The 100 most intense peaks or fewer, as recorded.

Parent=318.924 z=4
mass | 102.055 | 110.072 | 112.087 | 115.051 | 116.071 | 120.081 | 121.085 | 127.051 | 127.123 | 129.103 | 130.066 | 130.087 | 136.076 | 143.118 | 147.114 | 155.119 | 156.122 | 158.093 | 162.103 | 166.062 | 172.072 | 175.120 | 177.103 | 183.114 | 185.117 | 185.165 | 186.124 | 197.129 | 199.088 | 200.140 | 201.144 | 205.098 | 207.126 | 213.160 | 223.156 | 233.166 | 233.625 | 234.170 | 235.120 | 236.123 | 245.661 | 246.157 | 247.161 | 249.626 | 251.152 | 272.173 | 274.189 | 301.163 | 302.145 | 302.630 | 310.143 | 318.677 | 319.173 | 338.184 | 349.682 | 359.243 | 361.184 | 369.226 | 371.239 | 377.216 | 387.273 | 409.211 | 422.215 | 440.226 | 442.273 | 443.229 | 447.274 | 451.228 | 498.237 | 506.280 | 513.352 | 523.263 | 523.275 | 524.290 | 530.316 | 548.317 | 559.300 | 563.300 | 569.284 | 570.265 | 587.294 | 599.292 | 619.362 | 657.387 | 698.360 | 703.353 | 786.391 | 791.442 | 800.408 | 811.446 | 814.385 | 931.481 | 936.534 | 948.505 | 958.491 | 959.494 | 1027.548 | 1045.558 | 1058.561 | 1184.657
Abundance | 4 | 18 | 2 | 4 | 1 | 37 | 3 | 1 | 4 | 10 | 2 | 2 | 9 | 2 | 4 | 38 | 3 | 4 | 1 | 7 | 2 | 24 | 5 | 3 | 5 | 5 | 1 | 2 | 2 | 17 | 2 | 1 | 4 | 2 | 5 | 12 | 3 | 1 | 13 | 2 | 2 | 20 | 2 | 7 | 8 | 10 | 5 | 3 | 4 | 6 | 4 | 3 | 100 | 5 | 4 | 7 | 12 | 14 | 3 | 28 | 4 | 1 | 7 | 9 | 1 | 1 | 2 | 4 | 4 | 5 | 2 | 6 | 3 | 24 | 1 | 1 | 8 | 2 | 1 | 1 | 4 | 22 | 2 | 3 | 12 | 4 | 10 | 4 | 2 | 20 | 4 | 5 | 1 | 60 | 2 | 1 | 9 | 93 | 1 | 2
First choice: [+57.0215]-GIPHLVTHDAR (80%) / something else (20%)
Marked peaks: y9 = 1045.558; y8 = 948.505; y1 = 175.120; y5 = 599.292; y2 = 246.157; y7 = 811.446; imm H = 110.072; a2 = 200.140; internal-PH = 235.120; y6 = 698.360; y3 = 361.184; internal-HL = 251.152; y4++ = 249.626; internal-LV-CO = 185.165; internal-VTH = 338.184; internal-HL-CO = 223.156; y8-NH3 = 931.481; b1 = 115.051; y6++ = 349.682; internal-PH-CO = 207.126; y1-NH3 = 158.093; internal-LV = 213.160; internal-PHLV = 447.274; y2 13C = 247.161; imm R-NH3 = 112.087; internal-PH 13C = 236.123; a2 13C = 201.144

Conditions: Species sampled: Homo sapiens. The protease here was trypsin. The peptides were measured on Orbitrap Exploris 480. The peak lists were processed by MaxQuant, which moves fragments of known charge to their 1+ m/z.